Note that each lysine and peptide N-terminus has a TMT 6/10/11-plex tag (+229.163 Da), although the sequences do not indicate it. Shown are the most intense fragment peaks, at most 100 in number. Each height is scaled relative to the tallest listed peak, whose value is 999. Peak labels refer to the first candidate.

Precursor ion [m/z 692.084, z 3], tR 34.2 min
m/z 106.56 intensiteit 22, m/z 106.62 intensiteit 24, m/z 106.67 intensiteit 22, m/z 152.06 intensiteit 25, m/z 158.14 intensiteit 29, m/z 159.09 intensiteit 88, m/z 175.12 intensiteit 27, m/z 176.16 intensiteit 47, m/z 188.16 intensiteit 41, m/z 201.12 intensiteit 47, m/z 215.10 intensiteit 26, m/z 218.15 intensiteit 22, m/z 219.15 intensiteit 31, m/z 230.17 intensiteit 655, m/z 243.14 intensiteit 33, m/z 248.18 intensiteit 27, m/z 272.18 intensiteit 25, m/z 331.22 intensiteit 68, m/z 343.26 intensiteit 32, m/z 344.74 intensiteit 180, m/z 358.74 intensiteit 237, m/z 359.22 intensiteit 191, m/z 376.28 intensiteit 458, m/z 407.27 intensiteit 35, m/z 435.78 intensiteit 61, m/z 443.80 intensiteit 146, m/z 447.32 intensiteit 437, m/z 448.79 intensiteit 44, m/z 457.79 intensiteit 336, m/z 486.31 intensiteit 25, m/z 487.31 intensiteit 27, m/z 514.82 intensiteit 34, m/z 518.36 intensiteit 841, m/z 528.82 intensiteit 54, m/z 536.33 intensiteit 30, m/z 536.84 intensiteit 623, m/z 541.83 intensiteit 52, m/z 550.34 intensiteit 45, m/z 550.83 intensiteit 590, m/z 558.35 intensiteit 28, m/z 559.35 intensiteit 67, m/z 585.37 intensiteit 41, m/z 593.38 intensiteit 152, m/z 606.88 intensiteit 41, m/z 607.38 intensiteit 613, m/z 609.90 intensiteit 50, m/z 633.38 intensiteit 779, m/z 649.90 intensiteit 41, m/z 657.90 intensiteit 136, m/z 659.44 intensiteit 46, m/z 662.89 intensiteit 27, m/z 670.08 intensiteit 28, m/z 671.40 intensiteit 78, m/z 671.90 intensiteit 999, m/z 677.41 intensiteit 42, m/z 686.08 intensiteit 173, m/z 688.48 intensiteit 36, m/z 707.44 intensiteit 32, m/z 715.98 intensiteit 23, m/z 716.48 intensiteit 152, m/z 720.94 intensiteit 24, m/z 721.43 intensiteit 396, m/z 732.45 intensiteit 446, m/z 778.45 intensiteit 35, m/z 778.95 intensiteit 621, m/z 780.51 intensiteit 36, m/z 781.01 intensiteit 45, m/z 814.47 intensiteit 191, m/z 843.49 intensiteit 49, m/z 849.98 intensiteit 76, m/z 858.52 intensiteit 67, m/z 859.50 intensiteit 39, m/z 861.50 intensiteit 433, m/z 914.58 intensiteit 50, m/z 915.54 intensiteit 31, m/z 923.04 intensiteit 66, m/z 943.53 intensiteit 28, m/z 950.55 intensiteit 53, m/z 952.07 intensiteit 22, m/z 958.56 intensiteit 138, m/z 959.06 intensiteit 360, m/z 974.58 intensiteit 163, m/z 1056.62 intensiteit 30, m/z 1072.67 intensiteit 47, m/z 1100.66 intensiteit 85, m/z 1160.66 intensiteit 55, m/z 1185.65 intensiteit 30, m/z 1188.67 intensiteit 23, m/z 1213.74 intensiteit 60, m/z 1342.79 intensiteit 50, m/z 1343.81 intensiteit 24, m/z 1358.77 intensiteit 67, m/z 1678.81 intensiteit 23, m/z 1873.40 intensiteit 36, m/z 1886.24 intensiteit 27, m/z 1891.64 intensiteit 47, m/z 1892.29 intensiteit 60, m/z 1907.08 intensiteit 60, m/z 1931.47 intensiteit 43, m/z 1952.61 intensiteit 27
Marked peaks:
376.28,y1+ +K
447.32,y2+ +A
518.36,y3+ +A
633.38,y4+ +D
732.45,y5+ +V
861.50,y6+ +E
974.58,y7+ +L
1160.66,y8+ +W
1358.77,y10+ +PT
858.52,y11++ +K
359.22,b1+ +E
716.48,b2+ +K
358.74,b2++
407.27,b3++ +P
914.58,b4+ +T
457.79,b4++
1100.66,b5+ +W
550.83,b5++
1213.74,b6+ +L
607.38,b6++
1342.79,b7+ +E
671.90,b7++
721.43,b8++ +V
778.95,b9++ +D
814.47,b10++ +A
849.98,b11++ +A
843.49,y6-H2O+
448.79,b4-H2O++
541.83,b5-H2O++
662.89,b7-H2O++
331.22,a1+
688.48,a2+
1072.67,a5+
686.08,precursor-H2O+++
215.10,int. VD
243.14,int. LE
159.09,immonium W
230.17,cleaved tag
Top hit: EKPTWLEVDAAK
Conf.: confident
Modifications: only the fixed ones
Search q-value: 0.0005
Precursor neutral mass: 2073.230 Da

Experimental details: Protein digestion was performed with trypsin. Peptides were fragmented with HCD.